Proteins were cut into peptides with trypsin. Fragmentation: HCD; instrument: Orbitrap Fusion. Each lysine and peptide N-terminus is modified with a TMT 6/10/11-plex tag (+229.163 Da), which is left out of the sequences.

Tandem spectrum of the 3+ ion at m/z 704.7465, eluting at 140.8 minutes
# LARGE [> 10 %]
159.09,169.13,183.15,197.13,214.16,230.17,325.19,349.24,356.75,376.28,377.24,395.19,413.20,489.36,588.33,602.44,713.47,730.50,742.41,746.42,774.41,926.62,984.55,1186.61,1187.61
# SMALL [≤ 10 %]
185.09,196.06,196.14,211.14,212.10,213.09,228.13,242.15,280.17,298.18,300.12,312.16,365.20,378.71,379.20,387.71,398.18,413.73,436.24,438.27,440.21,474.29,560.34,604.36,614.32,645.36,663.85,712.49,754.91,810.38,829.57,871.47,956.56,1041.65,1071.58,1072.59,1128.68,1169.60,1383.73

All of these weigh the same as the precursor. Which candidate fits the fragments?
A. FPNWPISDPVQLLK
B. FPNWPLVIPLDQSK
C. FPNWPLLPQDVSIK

(A)

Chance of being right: 99%
Assigned peaks: {"y1": 376.28, "y2": 489.36, "y3": 602.44, "y4": 730.50, "y5": 829.57, "y6": 926.62, "y7": 1041.65, "y8": 1128.68, "b1": 377.24, "b2": 474.29, "b3": 588.33, "b4": 774.41, "b5": 871.47, "b6": 984.55, "b7": 1071.58, "b8": 1186.61, "y4-18": 712.49, "y4-17": 713.47, "a1": 349.24, "a3": 560.34, "a4": 746.42, "a6": 956.56, "internal PV-28": 169.13, "internal PI-28": 183.15, "internal DP-28": 185.09, "internal PV": 197.13, "internal PI": 211.14, "internal PN": 212.10, "internal DP": 213.09, "internal QL-28": 214.16, "internal VQ": 228.13, "internal QL": 242.15, "internal PIS-18": 280.17, "internal PIS": 298.18, "internal SDP": 300.12, "internal DPV": 312.16, "internal PVQ": 325.19, "internal PNW": 398.18, "internal PISD": 413.20, "internal PVQL": 438.27, "internal DPVQ": 440.21, "imm(W)": 159.09, "cleaved tag": 230.17, "b7 iso1": 1072.59, "b8 iso1": 1187.61}